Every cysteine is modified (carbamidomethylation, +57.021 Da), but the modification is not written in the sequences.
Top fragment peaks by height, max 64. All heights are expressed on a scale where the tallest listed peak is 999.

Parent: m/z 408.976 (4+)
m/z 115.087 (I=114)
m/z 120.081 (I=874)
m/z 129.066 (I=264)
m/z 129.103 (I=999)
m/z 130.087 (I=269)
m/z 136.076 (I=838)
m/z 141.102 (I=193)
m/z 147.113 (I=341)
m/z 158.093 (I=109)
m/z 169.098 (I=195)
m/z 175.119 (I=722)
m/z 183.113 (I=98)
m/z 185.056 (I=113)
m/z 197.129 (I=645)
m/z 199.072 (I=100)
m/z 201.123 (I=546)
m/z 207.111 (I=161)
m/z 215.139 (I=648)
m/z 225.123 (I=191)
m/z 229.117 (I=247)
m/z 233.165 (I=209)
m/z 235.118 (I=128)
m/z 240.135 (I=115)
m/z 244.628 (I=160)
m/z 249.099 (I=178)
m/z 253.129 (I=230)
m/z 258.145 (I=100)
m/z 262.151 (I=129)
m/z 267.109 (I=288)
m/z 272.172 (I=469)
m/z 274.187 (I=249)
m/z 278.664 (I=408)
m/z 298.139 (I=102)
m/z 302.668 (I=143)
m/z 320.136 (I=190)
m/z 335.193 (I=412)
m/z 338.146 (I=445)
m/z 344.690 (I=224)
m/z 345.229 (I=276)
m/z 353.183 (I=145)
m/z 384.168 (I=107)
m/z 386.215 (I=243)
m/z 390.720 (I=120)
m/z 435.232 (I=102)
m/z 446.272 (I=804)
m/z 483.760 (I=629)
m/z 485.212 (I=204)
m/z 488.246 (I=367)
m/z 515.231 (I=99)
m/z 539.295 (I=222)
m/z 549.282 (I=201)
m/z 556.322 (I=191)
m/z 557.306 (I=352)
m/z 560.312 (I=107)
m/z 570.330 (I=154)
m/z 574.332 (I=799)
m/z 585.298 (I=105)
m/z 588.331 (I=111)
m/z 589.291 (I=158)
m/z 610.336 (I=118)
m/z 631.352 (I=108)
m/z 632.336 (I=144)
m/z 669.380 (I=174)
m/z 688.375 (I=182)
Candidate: SGSKPLPPAEPGSRPR
Confidence: 90%
Alternative assignments: -
Monoisotopic mass: 1631.8744 Da
Share of listed intensity explained: 15%
Backbone bonds with an ion: 6 of 15
Protein's organism: Echinococcus multilocularis
Precursor neutral mass: 1631.875 Da
Order taken from the database: S1-L6, A9-E10, P11-R14
Annotated peaks: {"y1": 175.119, "y2": 272.172, "y6": 669.380, "y6(2+)": 335.193, "y8(2+)": 435.232, "y9(2+)": 483.760, "b6": 570.330, "y1-NH3": 158.093}

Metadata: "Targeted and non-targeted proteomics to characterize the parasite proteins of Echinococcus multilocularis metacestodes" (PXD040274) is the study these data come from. In terms of species, the sample is from Echinococcus multilocularis. The sample: material: metacestode vesicle tissue; method: nanoLC C18, Q Exactive, data-dependent label-free. Cleaved with trypsin. Note that fragmentation was by HCD.